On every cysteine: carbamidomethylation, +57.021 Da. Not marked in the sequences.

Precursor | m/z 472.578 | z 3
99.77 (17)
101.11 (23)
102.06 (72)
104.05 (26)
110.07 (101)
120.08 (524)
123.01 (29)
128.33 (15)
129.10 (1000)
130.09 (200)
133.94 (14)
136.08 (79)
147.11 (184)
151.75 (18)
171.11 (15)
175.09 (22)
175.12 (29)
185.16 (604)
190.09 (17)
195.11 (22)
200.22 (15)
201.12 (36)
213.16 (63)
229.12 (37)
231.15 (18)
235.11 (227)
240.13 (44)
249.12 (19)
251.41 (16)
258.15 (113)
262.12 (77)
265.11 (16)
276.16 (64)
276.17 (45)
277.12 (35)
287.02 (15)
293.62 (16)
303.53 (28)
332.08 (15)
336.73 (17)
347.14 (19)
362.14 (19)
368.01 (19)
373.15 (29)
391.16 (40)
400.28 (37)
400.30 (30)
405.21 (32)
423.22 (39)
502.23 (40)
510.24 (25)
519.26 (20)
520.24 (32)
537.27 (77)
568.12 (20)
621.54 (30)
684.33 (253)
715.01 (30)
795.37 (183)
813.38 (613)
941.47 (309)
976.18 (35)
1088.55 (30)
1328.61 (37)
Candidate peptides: {"VIDFKEFNFEK": "99%"}
Mods: none
Theoretical neutral mass: 1414.7133 Da
Share of listed intensity explained: 80%
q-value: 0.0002
Source protein: Mesencephalic astrocyte-derived neurotrophic factor homolog (G4VJE7)
Measured neutral mass: 1414.712 Da
Residues the ladder does not order: V1-I2
Assignments: 101.11: imm. K, 102.06: imm. E, 120.08: imm. F, 129.10: y1-H2O, 130.09: y1-NH3, 147.11: y1, 185.16: a2, 201.12: internal ID-CO, 213.16: b2, 229.12: internal ID, 249.12: internal EF-CO, 258.15: y2-H2O, 262.12: internal FN, 276.16: y2, 276.17: internal FK, 277.12: internal EF, 373.15: internal EFN-H2O, 391.16: internal EFN, 405.21: y3-H2O, 423.22: y3, 519.26: y4-H2O, 520.24: y4-NH3, 537.27: y4, 684.33: y5, 795.37: y6-H2O, 813.38: y6, 941.47: y7, 1088.55: y8

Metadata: Sampled organism(s): Schistosoma mansoni. Sample conditions: material: esophageal fragment; time: adult, 45 days after mouse infection. Protease: trypsin.